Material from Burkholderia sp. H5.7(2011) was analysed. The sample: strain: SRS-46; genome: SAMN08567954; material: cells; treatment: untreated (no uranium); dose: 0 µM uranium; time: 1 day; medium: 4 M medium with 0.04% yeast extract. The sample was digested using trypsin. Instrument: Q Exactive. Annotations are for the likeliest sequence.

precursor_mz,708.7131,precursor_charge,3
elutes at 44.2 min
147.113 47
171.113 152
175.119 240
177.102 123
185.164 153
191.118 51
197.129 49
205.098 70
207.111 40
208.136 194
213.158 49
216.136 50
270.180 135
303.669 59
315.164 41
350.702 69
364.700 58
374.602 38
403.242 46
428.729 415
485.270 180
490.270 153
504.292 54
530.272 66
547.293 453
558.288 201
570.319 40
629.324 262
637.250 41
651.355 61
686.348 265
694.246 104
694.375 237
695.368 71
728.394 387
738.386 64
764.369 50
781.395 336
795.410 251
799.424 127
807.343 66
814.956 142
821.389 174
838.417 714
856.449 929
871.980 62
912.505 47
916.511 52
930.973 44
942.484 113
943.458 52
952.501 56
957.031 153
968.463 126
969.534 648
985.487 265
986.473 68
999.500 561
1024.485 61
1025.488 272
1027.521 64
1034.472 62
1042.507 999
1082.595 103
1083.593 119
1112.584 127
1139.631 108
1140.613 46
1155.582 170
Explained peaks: 175.12 -> y1 | 403.24 -> y3 | 490.27 -> y4 | 547.29 -> y5 | 781.40 -> y7 | 838.42 -> y8 | 985.49 -> y9 | 1042.51 -> y10 | 1155.58 -> y11 | 171.11 -> b2 | 558.29 -> b6 | 629.32 -> b7 | 315.16 -> b7^2 | 728.39 -> b8 | 364.70 -> b8^2 | 856.45 -> b9 | 428.73 -> b9^2 | 969.53 -> b10 | 485.27 -> b10^2 | 1139.63 -> b12 | 570.32 -> b12^2 | 530.27 -> y5-NH3 | 764.37 -> y7-NH3 | 821.39 -> y8-NH3 | 968.46 -> y9-NH3 | 1024.49 -> y10-H2O | 1025.49 -> y10-NH3 | 952.50 -> b10-NH3 | 177.10 -> int GF-CO | 205.10 -> int GF | 216.14 -> int SK
Ranked matches: {"AVSKGDAVQLIGFGSFGSGK(carb)R": "90%"}
Monoisotopic mass: 2123.1124 Da; Matched intensity: 66%; Protein match: Bacterial DNA-binding family protein (hupB, A0A081V8L5); Residues: 35-55; Neutral mass: 2123.117 Da; Stretches of unproven order: A1-V2, S3-D6, S15-F16, G19-K20